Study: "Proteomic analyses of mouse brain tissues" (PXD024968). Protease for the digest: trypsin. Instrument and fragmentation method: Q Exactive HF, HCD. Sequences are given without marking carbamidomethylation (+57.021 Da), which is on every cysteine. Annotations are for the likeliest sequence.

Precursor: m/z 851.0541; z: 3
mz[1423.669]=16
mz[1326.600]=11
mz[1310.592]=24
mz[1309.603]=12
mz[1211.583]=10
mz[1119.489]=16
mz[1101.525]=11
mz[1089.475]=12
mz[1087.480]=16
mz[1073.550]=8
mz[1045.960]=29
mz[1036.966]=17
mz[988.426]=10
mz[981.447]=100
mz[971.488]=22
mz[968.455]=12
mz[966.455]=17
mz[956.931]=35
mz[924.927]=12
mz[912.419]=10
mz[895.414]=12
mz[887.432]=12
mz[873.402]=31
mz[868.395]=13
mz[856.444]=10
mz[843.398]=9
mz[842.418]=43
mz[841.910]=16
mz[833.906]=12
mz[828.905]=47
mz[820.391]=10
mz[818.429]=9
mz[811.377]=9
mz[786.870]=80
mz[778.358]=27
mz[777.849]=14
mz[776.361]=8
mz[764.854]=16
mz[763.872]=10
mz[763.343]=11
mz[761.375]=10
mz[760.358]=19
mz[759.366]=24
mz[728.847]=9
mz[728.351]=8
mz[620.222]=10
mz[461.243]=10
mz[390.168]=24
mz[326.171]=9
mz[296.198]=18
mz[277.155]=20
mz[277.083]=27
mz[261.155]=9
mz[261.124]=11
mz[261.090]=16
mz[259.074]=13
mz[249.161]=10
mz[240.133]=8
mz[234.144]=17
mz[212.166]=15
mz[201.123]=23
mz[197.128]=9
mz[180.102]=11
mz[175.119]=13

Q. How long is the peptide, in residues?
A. Residues: 22.

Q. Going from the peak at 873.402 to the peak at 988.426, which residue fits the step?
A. With a residue mass of 115.027, aspartate (D) matches the gap of 115.024.

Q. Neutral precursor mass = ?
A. 2550.140 Da, the result of (m/z minus 1.00728) times 3.

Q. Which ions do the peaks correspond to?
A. [(175.119, "y(1) +R"), (759.366, "y(7)"), (873.402, "y(8) +N"), (988.426, "y(9) +D"), (1101.525, "y(10) +I"), (760.358, "y(13)^2+ +FRD"), (868.395, "y(15)^2+ +SE"), (981.447, "y(17)^2+ +PE"), (1045.960, "y(18)^2+ +E"), (1119.489, "y(19)^2+ +M[Oxidation]"), (201.123, "b(2) +LS"), (461.243, "b(4) +LM[Oxidation]"), (1036.966, "y(18)-H2O^2+"), (1087.480, "y(19)-CH4SO^2+"), (296.198, "b(3)-H2O"), (968.455, "b(9)-CH4SO"), (390.168, "LM[Oxidation]E internal")]

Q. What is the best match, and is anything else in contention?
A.
- LSLM[Oxidation]EPESEFRDIDNPSAEAER [90%]

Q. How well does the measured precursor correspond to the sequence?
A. The theoretical value, m/z 851.0587, yields a relative error of -5.5 ppm.

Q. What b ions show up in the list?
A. b2 and b4.

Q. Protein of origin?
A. Perilipin-1 (Plin1, Q8CGN5), residues 409 to 430.